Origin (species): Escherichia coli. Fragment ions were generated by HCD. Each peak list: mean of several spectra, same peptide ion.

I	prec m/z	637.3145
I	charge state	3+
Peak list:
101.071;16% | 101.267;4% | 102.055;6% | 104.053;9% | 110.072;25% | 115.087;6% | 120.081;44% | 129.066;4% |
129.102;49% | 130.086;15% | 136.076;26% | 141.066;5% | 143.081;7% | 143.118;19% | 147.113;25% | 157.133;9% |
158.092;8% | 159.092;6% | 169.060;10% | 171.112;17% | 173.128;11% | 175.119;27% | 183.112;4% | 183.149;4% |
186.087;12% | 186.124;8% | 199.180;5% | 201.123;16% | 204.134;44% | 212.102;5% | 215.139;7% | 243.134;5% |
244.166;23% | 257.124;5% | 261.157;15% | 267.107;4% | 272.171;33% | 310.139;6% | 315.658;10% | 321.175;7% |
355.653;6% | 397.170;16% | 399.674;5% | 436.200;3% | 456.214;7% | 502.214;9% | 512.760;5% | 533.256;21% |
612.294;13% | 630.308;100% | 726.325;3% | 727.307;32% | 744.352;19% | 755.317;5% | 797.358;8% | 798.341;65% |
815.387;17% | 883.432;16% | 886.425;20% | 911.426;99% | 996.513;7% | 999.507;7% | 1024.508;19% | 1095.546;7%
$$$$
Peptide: RYEYN(deam)ALLAANPPDSSK
Certainty: firm, 99%
Monoisotopic mass: 1908.9218 Da
Residues whose order the peaks leave open: R1-N5
Fragment assignments: 147.113 y1; 321.175 y3; 436.200 y4; 533.256 y5; 630.308 y6; 315.658 y6(2+); 744.352 y7; 815.387 y8; 886.425 y9; 999.507 y10; 727.307 b5; 798.341 b6; 399.674 b6(2+); 911.426 b7; 456.214 b7(2+); 1024.508 b8; 512.760 b8(2+); 1095.546 b9; 129.102 y1-H2O; 130.086 y1-NH3; 883.432 a7; 996.513 a8; 115.087 internal-AA-CO; 143.081 internal-AA; 158.092 internal-AN-CO; 186.087 internal-AN; 212.102 internal-NP; 257.124 internal-AAN; 310.139 internal-PPD; 397.170 internal-PPDS; 102.055 imm E; 136.076 imm Y